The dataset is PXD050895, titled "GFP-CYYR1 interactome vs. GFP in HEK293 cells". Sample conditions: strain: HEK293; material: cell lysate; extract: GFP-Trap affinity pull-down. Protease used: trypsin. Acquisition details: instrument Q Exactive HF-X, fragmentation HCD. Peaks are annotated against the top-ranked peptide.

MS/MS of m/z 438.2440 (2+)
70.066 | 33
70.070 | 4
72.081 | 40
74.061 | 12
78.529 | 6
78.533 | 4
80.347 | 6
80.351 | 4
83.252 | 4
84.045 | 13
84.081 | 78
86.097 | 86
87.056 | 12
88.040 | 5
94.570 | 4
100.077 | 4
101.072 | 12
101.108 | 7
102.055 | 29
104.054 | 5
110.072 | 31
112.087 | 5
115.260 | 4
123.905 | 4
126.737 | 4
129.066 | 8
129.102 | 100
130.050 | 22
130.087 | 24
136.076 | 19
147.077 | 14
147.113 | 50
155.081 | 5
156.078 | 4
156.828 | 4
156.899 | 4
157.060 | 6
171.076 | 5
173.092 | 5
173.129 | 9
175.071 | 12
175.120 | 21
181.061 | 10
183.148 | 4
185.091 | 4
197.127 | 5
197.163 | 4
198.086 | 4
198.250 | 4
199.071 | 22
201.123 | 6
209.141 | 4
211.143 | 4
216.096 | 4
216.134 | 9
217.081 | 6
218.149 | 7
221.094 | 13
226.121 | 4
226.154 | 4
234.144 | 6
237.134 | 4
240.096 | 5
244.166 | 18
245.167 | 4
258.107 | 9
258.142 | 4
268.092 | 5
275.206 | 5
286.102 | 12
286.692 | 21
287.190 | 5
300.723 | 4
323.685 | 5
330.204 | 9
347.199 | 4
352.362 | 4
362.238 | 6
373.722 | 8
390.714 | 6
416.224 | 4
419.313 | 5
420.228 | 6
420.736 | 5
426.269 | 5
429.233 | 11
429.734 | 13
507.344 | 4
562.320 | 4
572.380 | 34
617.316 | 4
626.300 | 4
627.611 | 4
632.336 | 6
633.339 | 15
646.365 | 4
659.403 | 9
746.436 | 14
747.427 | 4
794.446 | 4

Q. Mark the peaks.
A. 70.066 -> Imm-P; 84.081 -> Imm-K-NH3; 86.097 -> Imm-L/I; 101.108 -> Imm-K; 102.055 -> a1; 129.102 -> y1-H2O; 130.050 -> b1; 130.087 -> y1-NH3; 147.113 -> y1; 199.071 -> b2-H2O; 217.081 -> b2; 275.206 -> y2; 286.102 -> b3-H2O; 286.692 -> y5++; 330.204 -> y6++; 362.238 -> y3; 373.722 -> y7++; 426.269 -> internal PLSK; 429.233 -> precursor-H2O++; 429.734 -> precursor-NH3++; 572.380 -> y5; 659.403 -> y6; 746.436 -> y7

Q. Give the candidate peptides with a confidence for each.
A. [+42.0106]-SSSPLSKK (99%)